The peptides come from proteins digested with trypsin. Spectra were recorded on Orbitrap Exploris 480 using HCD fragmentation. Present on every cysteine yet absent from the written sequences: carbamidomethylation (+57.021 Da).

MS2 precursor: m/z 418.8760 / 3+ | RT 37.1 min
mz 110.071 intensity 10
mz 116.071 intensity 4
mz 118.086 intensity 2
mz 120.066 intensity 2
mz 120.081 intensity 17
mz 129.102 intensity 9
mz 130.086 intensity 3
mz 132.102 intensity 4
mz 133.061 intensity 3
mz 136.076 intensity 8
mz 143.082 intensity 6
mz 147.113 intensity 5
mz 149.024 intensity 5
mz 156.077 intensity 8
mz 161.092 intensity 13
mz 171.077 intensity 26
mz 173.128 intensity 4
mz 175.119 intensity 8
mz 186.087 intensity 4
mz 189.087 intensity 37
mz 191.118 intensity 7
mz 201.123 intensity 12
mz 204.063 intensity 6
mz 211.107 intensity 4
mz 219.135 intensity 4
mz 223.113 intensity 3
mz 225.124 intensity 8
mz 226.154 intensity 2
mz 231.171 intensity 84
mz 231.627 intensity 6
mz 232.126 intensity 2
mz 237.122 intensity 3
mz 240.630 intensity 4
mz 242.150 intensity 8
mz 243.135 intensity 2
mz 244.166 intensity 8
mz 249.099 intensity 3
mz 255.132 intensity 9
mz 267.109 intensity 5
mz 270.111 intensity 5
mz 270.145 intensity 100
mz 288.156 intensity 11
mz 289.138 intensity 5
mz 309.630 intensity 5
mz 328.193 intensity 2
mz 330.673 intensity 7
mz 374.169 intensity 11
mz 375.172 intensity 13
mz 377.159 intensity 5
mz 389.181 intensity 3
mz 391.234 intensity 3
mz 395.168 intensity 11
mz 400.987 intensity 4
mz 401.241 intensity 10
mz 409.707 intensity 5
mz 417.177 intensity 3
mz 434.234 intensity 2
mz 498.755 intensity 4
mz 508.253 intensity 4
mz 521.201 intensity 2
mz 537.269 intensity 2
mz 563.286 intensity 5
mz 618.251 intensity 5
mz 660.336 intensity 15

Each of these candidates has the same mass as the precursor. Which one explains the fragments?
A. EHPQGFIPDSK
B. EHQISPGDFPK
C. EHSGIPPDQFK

Answer: B
Match counts for b and y ions: 3 for A, 9 for B and 4 for C.

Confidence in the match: firm, 99%
Peak identities: 110.07 (imm(H)), 120.08 (imm(F)), 129.10 (y1-H2O), 130.09 (y1-NH3), 147.11 (y1), 226.15 (y2-H2O), 244.17 (y2), 249.10 (b2-H2O), 267.11 (b2), 289.14 (b5-H2O++), 330.67 (y6++), 377.16 (b3-H2O), 391.23 (y3), 395.17 (b3), 508.25 (b4), 563.29 (y5), 660.34 (y6)